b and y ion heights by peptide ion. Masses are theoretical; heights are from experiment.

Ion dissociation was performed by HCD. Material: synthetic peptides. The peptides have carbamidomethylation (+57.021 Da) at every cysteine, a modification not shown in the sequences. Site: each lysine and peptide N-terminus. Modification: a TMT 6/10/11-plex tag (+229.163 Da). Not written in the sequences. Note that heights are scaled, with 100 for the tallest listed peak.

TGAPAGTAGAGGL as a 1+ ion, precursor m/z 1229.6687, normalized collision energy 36
> 459.276	100 "b3"
> 388.239	49 "b2"
> 331.218	20 "b1"
> 627.366	20 "b5"
> 785.435	17 "b7"
> 684.388	16 "b6"
> 913.494	13 "b9"
> 556.329	10 "b4"
> 856.473	10 "b8"
> 771.400	9 "y10"
> 984.531	6 "b10"
> 246.145	3 "y3"
> 445.241	3 "y6"
> 1041.553	3 "b11"
> 317.182	2 "y4"
> 374.203	2 "y5"
> 1098.574	2 "b12"
> 132.102	1 "y1"
> 189.123	1 "y2"
> 546.288	1 "y7"
> 603.310	1 "y8"

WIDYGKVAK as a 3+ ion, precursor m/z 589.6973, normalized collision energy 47
> 416.250	100 "b1"
> 644.361	96 "b3"
> 447.313	79 "y2"
> 376.276	65 "y1"
> 546.381	40 "y3"
> 562.366	35 "y6²⁺"
> 529.334	29 "b2"
> 480.834	12 "y5²⁺"
> 611.355	12 "b6²⁺"
> 807.424	12 "b4"
> 864.445	12 "b5"
> 619.879	10 "y7²⁺"
> 676.421	7 "y8²⁺"
> 960.661	6 "y5"
> 452.323	5 "y4²⁺"
> 1238.751	3 "y7"
> 660.889	2 "b7²⁺"

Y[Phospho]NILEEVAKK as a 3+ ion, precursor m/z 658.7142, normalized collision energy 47
> 587.243	100 "b2"
> 376.276	91 "y1"
> 700.327	57 "b3"
> 473.200	48 "b1"
> 813.411	26 "b4"
> 942.453	23 "b5"
> 1071.496	20 "b6"
> 452.323	16 "y4²⁺"
> 804.571	15 "y3"
> 402.789	13 "y3²⁺"
> 516.845	8 "y5²⁺"
> 637.908	8 "y7²⁺"
> 581.366	7 "y6²⁺"
> 367.270	6 "y2²⁺"
> 903.639	6 "y4"
> 1032.682	6 "y5"
> 1161.724	6 "y6"
> 1170.565	5 "b7"
> 1274.808	4 "y7"
> 1241.602	3 "b8"
> 694.450	2 "y8²⁺"
> 751.471	2 "y9²⁺"
> 799.933	2 "b9²⁺"

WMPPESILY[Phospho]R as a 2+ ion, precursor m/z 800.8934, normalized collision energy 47
> 416.250	100 "b1"
> 547.290	62 "b2"
> 175.119	44 "y1"
> 731.349	20 "y5"
> 957.470	18 "b6"
> 418.149	15 "y2"
> 531.233	11 "y3"
> 1054.497	8 "y8"
> 644.343	7 "b3"
> 870.438	6 "b5"

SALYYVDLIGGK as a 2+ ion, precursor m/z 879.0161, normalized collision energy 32
> 490.319	100 "y3"
> 1041.545	79 "b7"
> 501.323	74 "b3"
> 716.487	72 "y5"
> 664.387	69 "b4"
> 831.514	56 "y6"
> 827.450	51 "b5"
> 1093.646	51 "y8"
> 388.239	41 "b2"
> 1154.630	41 "b8"
> 1256.709	41 "y9"
> 603.403	38 "y4"
> 930.582	38 "y7"
> 926.518	33 "b6"
> 1267.714	31 "b9"
> 317.202	23 "b1"
> 433.297	23 "y2"
> 376.276	15 "y1"
> 1369.793	15 "y10"
> 1440.830	10 "y11"
> 1324.735	8 "b10"
> 1381.756	3 "b11"

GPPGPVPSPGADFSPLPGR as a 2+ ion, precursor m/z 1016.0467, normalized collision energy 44
> 287.192	100 "b1"
> 773.430	75 "y7"
> 329.193	44 "y3"
> 538.319	39 "b4"
> 384.244	35 "b2"
> 539.330	32 "y5"
> 175.119	31 "y1"
> 1297.654	25 "y13"
> 734.440	23 "b6"
> 1113.569	14 "y11"
> 626.362	11 "y6"
> 635.371	6 "b5"
> 888.457	6 "y8"
> 918.525	6 "b8"
> 1016.516	6 "y10"
> 1200.601	4 "y12"
> 1493.775	4 "y15"
> 1647.849	4 "y17"
> 232.140	3 "y2"
> 442.277	3 "y4"
> 1258.663	3 "b12"
> 1550.796	3 "y16"
> 481.297	2 "b3"
> 959.495	2 "y9"
> 1396.722	2 "y14"
> 1143.636	1 "b11"
> 1744.902	1 "y18"

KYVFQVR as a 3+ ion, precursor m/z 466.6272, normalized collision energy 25
> 562.847	100 "b5²⁺"
> 612.381	68 "b6²⁺"
> 175.119	52 "y1"
> 425.284	35 "b3²⁺"
> 498.818	32 "b4²⁺"
> 294.218	26 "b1²⁺"
> 811.446	16 "y6"
> 375.749	14 "b2²⁺"
> 549.314	13 "y4"
> 648.383	8 "y5"
> 402.246	3 "y3"

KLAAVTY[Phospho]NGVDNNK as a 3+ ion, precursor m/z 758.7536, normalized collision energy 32
> 471.331	100 "b5²⁺"
> 719.389	89 "y4"
> 421.797	70 "b4²⁺"
> 521.855	60 "b6²⁺"
> 875.478	59 "y6"
> 604.362	48 "y3"
> 376.276	47 "y1"
> 728.902	45 "b9²⁺"
> 386.278	43 "b3²⁺"
> 700.391	40 "b8²⁺"
> 643.370	38 "b7²⁺"
> 778.436	23 "b10²⁺"
> 835.950	20 "b11²⁺"
> 490.319	18 "y2"
> 818.457	17 "y5"
> 989.521	17 "y7"
> 350.760	16 "b2²⁺"
> 941.655	16 "b5"
> 842.586	15 "b4"
> 294.218	11 "b1²⁺"
> 1333.599	11 "y9"
> 771.549	8 "b3"
> 949.992	8 "b13²⁺"
> 700.512	6 "b2"
> 587.428	5 "b1"
> 667.303	5 "y9²⁺"
> 495.264	4 "y7²⁺"

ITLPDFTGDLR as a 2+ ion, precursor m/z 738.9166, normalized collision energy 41
> 288.203	100 "y2"
> 444.302	35 "b2"
> 175.119	28 "y1"
> 343.254	24 "b1"
> 708.367	24 "y6"
> 557.386	21 "b3"
> 769.466	17 "b5"
> 920.447	9 "y8"
> 1134.579	6 "y10"
> 1033.531	3 "y9"
> 1189.630	3 "b9"
> 460.251	2 "y4"
> 561.299	2 "y5"
> 916.534	2 "b6"
> 403.230	1 "y3"
> 823.394	1 "y7"